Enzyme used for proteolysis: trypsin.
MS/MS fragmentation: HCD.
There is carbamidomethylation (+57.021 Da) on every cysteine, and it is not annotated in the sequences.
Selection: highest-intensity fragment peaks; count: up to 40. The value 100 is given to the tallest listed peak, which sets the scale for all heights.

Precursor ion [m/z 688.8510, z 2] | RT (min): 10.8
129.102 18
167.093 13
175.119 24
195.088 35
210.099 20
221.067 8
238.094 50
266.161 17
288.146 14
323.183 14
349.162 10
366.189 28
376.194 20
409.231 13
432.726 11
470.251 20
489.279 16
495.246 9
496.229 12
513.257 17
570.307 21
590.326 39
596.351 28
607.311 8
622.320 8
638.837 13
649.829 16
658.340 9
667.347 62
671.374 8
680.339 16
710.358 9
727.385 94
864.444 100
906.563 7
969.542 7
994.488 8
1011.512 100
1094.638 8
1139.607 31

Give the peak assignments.
175.119 y1; 376.194 y4; 489.279 y5; 590.326 y6; 727.385 y7; 864.444 y8; 432.726 y8^2; 1011.512 y9; 1139.607 y10; 570.307 y10^2; 638.837 y11^2; 238.094 b2; 366.189 b3; 513.257 b4; 710.358 y7-17; 994.488 y9-17; 349.162 b3-17; 495.246 b4-18; 496.229 b4-17; 210.099 a2; 680.339 p-17^2; 266.161 int HK

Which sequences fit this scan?
(carb)-GHKFHHTIGGSR - 99%

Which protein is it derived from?
Large ribosomal subunit protein eL15 (RPL15, P61313), residues 177 to 188.

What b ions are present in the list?
b2, b3 and b4.